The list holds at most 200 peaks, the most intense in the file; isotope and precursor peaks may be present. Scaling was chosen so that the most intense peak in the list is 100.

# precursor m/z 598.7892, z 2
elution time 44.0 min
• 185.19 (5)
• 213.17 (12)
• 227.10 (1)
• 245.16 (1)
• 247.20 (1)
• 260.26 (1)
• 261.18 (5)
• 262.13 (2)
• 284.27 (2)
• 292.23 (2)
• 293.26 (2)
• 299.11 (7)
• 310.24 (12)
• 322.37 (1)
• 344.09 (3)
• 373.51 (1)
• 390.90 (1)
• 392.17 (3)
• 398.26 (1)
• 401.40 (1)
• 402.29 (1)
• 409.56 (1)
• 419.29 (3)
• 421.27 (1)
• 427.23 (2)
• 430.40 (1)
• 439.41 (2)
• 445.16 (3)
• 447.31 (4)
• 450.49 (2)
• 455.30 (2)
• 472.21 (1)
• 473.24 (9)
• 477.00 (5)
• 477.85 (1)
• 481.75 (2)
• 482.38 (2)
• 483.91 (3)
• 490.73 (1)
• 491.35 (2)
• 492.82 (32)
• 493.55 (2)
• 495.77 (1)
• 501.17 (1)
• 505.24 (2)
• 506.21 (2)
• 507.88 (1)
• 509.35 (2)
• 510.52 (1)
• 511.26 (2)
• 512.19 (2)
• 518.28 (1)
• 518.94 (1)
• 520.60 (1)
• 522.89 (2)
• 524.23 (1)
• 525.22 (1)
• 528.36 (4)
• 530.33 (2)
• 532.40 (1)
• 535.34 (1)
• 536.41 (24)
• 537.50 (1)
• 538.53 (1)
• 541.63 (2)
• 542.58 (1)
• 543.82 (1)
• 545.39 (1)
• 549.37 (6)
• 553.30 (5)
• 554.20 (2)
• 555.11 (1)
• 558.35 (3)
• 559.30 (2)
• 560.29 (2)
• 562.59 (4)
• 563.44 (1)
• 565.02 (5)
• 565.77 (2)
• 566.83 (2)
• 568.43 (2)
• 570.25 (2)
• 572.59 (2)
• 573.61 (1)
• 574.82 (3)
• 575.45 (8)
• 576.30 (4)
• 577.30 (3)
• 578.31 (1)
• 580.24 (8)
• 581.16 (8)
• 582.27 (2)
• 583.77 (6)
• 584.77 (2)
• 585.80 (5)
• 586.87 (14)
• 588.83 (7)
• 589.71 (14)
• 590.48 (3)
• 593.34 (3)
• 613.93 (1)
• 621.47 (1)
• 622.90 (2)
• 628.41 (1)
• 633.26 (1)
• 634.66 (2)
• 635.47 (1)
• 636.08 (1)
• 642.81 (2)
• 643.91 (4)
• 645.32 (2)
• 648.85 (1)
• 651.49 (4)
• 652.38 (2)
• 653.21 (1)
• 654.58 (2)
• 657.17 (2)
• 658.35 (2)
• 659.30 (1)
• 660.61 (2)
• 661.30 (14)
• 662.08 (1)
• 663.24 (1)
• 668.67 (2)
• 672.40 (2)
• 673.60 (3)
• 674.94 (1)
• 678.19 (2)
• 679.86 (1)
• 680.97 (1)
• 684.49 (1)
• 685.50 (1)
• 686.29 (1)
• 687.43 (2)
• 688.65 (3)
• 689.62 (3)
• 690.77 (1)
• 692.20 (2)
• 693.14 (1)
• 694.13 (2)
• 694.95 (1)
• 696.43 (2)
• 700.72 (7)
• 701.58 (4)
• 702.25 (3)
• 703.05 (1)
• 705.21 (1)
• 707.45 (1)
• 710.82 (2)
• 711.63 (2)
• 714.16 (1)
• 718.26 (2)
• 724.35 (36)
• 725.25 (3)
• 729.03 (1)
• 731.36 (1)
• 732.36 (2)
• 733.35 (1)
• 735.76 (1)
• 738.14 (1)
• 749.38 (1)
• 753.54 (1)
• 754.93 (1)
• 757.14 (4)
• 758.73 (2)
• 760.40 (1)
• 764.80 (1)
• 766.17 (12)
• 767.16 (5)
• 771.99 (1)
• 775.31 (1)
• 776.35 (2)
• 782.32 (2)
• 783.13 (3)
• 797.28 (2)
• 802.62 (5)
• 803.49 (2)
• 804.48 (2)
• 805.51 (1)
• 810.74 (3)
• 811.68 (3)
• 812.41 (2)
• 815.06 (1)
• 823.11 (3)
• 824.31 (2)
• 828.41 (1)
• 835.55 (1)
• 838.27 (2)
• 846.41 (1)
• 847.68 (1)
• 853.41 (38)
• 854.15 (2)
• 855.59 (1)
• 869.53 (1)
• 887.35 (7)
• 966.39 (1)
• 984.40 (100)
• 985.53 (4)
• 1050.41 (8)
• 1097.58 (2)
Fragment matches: 984.40 -> y8, 853.41 -> y7, 724.35 -> y6, 492.82 -> y8 2+, 536.41 -> y4, 589.71 -> prec-H2O 2+, 661.30 -> b6, 310.24 -> y2, 213.17 -> b2, 473.24 -> b4, 1050.41 -> b9, 887.35 -> b8, 185.19 -> a2, 985.53 -> y8 13C, 725.25 -> y6 13C, 593.34 -> y5, 445.16 -> a4, 1097.58 -> y9, 537.50 -> y4 13C
Top hit: VLMEMGPEYK (99%)
Modified residues: none
Elemental formula: C53H85N11O16S2
Mass error: +1.8 ppm
Share of listed intensity explained: 45%
Cleavages seen: 8 of 9
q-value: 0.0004
Measured neutral mass: 1195.564 Da
Order not shown by the fragments: P7-E8

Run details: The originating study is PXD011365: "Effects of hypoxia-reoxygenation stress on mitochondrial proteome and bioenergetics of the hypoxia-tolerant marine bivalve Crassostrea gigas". The biological material was derived from Magallana gigas. Sample conditions: material: gill mitochondria. Digested with trypsin. Fragmented by CID. The fragment scans are low resolution (about ±0.5 m/z).